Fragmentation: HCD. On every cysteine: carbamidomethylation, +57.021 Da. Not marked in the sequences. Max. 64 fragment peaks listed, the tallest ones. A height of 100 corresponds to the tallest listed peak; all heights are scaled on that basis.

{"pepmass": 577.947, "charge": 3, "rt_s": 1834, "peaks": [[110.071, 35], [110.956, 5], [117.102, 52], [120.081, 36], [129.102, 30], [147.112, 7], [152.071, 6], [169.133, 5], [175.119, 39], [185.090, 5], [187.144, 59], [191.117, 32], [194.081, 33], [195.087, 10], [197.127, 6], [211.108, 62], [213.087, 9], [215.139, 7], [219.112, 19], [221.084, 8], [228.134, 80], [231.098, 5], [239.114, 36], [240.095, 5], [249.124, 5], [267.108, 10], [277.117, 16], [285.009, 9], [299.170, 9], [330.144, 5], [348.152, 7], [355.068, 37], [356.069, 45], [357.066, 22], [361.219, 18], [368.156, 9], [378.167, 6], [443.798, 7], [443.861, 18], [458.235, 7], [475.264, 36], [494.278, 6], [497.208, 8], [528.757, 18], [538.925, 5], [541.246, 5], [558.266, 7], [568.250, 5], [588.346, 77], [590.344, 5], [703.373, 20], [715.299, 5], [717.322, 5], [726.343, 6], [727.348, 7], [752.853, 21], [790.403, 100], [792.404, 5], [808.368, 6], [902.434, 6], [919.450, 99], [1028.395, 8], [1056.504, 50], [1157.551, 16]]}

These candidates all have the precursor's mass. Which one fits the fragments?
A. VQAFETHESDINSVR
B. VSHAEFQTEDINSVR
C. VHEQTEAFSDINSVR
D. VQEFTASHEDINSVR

Candidate A: VQAFETHESDINSVR. b and y ions matched to peaks: 13 for A, 5 for B, 6 for C and 9 for D.

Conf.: confident, 99%
Peak labels: 110.071 immonium H, 120.081 immonium F, 175.119 y(1), 191.117 AF-CO internal, 211.108 b(2)-NH3, 213.087 ET-H2O internal, 219.112 AF internal, 228.134 b(2), 231.098 ET internal, 239.114 TH internal, 249.124 FE-CO internal, 267.108 HE internal, 277.117 FE internal, 299.170 b(3), 361.219 y(3), 368.156 ETH internal, 378.167 FET internal, 458.235 y(4)-NH3, 475.264 y(4), 528.757 y(9)++, 588.346 y(5), 703.373 y(6), 752.853 y(13)++, 790.403 y(7), 808.368 y(14)-NH3++, 919.450 y(8), 1056.504 y(9), 1157.551 y(10)